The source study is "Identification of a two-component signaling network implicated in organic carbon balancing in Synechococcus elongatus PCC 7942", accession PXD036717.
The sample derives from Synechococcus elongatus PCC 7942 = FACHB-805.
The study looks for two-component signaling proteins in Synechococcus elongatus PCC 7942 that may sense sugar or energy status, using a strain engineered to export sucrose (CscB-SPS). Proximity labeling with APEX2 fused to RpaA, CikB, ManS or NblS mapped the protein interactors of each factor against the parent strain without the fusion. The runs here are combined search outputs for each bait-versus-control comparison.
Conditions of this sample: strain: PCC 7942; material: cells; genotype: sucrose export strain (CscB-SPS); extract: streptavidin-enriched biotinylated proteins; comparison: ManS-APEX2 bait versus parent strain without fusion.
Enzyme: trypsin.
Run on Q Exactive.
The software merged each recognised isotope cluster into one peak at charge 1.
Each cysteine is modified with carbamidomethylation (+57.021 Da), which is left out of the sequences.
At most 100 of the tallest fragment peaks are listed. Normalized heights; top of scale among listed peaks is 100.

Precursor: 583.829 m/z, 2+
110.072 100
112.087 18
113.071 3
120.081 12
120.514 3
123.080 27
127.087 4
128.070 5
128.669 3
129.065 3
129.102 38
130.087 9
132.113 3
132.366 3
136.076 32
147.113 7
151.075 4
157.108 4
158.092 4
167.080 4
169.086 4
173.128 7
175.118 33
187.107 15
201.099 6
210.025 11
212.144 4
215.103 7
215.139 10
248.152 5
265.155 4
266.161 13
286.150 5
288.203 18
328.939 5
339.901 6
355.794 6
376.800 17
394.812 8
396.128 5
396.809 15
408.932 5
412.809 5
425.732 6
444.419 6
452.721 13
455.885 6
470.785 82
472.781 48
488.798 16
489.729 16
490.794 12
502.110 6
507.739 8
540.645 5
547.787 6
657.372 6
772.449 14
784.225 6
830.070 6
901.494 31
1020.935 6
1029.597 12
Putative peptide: HKELIQ[Deamidated]EIR
Match confidence: 0.95
Modified residues: deamidation on Q6 | Calculated mass: 1165.6455 Da | Bond coverage: 5 of 8 | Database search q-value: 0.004 | Protein match: D-fructose 1,6-bisphosphatase class 2/sedoheptulose 1,7-bisphosphatase (Synpcc7942_0505, Q31QY2) | Residues the ladder does not order: L4-E7
What each peak is: 110.072 immonium H, 112.087 immonium R-NH3, 157.108 y1-H2O, 158.092 y1-NH3, 175.118 y1, 248.152 b2-H2O, 266.161 b2, 288.203 y2, 772.449 y6, 901.494 y7, 1029.597 y8